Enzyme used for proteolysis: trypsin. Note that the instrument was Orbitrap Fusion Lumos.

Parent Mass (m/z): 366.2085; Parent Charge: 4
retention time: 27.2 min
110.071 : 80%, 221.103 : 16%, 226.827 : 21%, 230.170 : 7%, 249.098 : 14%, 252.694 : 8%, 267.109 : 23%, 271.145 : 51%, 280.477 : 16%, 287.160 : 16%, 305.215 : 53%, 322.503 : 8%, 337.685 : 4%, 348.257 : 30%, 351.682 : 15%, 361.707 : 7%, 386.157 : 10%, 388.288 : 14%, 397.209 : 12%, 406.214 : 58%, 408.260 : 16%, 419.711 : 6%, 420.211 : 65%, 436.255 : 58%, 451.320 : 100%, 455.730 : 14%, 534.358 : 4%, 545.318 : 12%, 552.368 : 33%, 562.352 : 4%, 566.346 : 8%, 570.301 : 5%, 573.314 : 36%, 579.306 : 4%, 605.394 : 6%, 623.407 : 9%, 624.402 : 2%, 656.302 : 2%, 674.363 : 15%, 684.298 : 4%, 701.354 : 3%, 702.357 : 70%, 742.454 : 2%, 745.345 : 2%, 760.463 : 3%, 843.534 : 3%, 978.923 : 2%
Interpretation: (tmtpro)-MHEHATK(tmtpro) - high
Marked peaks:
* 451.320 = y1
* 552.368 = y2
* 623.407 = y3
* 760.463 = y4
* 436.255 = b1
* 573.314 = b2
* 287.160 = b2++
* 702.357 = b3
* 351.682 = b3++
* 420.211 = b4++
* 280.477 = b4+++
* 455.730 = b5++
* 534.358 = y2-H2O
* 605.394 = y3-H2O
* 742.454 = y4-H2O
* 408.260 = a1
* 545.318 = a2
* 674.363 = a3
* 361.707 = p-H2O++++
* 249.098 = int. HE-H2O
* 267.109 = int. HE
* 110.071 = imm. H
* 305.215 = intact tag